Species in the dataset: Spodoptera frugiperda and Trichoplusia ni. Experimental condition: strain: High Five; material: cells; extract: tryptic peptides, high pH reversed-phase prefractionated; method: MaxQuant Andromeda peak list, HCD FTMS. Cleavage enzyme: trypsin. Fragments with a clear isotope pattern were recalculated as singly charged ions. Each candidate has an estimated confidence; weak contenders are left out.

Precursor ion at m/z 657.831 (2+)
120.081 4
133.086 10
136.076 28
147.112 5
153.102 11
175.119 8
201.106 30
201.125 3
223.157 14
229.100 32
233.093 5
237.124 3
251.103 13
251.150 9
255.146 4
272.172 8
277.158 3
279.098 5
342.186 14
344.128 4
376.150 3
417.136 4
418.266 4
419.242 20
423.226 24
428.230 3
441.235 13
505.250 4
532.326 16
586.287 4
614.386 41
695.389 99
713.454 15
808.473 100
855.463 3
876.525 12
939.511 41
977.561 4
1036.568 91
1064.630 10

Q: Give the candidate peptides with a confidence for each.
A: YDPMIYIFPR
Conf.: 99%

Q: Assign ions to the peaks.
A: 120.081 imm(F), 136.076 imm(Y), 175.119 y1, 201.106 int PM-CO, 229.100 int PM, 251.103 a2, 255.146 y2-NH3, 272.172 y2, 279.098 b2, 342.186 int PMI, 344.128 int DPM, 376.150 b3, 419.242 y3, 505.250 int PMIY, 532.326 y4, 695.389 y5, 808.473 y6, 939.511 y7, 1036.568 y8

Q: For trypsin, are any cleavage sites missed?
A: None were missed.

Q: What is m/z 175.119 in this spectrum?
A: Ion y1 is the peak at m/z 175.119: the last residue (R), charge 1+.

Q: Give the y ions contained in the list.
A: y1, y2, y3, y4, y5, y6, y7 and y8.

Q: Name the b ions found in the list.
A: b2 and b3.